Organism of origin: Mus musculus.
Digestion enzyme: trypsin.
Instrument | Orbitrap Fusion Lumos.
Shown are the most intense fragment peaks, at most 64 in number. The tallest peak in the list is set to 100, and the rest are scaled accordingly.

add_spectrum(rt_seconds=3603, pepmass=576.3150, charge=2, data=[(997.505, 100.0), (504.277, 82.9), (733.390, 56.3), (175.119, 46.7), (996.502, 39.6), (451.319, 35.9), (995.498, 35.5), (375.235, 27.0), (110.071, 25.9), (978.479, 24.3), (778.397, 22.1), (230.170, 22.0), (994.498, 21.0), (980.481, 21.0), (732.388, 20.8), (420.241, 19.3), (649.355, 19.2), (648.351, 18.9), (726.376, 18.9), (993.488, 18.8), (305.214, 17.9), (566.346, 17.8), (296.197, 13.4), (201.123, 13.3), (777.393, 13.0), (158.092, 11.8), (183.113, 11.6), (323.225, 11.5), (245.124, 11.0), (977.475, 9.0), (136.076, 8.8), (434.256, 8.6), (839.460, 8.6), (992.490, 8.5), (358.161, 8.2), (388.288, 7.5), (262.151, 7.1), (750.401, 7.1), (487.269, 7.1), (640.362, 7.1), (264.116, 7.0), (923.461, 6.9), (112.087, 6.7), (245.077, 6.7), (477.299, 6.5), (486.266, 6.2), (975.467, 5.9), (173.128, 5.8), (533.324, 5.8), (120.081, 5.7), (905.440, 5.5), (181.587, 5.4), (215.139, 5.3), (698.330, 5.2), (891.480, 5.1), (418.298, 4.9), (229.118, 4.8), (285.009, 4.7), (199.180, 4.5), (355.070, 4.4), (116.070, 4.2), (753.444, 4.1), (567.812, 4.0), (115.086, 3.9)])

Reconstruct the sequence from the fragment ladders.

Since the precursor at m/z 576.3150 has charge 2+, its neutral mass is 1150.615 Da.

y ladder (C-terminus first), start = water + proton (19.018):
y1 175.119: +156.101 = R
y2 262.151: +87.032 = S
y3 375.235: +113.084 = L/I
y4 504.277: +129.042 = E
y6 732.388: +228.111 = maybe D + L/I, or E + V, or M + P; order not shown
Last y -> MH+ (whole peptide): 419.23 = D with the terminal +304.21

The b ladder begins at 1.007 (a proton) and is read from the N-terminus:
b1 420.241: +419.234 = D with the terminal +304.21
b2 533.324: +113.083 = L/I
b3 648.351: +115.027 = D
b4 777.393: +129.042 = E
(MH+ - H2O) less the final b ion: 356.22 = an unresolved gap

With a calculated mass of 1150.615 Da, (tmtpro)-DLDELSR is the matched peptide. Note that the steps do not separate L from I.

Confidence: 99%
Explained peaks: 175.119 (y1 +R); 262.151 (y2 +S); 375.235 (y3 +L); 504.277 (y4 +E); 732.388 (y6 +LD); 420.241 (b1 +(tmtpro)-D); 533.324 (b2 +L); 648.351 (b3 +D); 777.393 (b4 +E); 158.092 (y1-17); 245.124 (y2-17); 486.266 (y4-18); 358.161 (int. LDE); 112.087 (imm(R-17)); 305.214 (cleaved tag)